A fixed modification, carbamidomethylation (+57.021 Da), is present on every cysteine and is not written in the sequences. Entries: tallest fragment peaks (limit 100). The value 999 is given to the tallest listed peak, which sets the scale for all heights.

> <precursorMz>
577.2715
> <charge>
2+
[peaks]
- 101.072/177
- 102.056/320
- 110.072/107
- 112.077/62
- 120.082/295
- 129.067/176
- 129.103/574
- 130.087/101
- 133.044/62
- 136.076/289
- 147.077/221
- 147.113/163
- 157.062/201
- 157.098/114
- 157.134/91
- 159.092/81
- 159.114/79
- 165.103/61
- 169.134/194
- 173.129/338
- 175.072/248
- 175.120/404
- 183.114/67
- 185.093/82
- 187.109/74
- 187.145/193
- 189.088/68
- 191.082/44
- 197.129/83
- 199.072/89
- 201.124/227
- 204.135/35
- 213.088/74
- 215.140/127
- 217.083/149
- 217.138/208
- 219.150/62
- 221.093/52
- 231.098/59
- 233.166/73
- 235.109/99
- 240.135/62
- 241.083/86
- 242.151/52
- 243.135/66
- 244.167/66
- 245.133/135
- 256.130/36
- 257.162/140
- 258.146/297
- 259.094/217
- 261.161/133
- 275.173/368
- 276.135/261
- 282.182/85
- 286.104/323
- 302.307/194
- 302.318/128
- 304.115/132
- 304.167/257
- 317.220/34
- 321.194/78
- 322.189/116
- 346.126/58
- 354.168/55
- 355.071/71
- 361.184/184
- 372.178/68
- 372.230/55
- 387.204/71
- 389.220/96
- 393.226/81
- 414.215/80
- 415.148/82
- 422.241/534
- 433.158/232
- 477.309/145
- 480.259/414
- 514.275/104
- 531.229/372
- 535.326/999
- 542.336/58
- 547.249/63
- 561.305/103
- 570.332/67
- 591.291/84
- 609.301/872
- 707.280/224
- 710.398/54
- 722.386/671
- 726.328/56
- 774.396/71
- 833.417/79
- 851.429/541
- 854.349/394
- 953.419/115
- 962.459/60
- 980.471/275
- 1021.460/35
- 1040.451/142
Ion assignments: 101.072 is imm. Q; 102.056 is imm. E; 120.082 is imm. F; 133.044 is imm. C(cam); 173.129 is a2+; 175.120 is y1+; 183.114 is b2-H2O+; 201.124 is b2+; 282.182 is b3-H2O+; 547.249 is y4+; 707.280 is y5+; 854.349 is y6+; 953.419 is y7+; 1040.451 is y8+
Sequences that fit:
1. LSVFCEQDR [90%]
PTMs: only the fixed ones; Chemical formula: C48H76N14O17S; Calculated monoisotopic mass: 1152.5234 Da; Precursor error: +4.4 ppm; Cleavages seen: 6 of 8; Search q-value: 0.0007; Observed mass: 1152.528 Da

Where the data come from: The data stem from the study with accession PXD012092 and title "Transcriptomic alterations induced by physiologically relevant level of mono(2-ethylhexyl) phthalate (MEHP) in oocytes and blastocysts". Sample organism: Bos taurus. Experimental condition: material: in vitro matured oocytes (pool of 200). enzyme=trypsin. For these measurements the instrument was Q Exactive.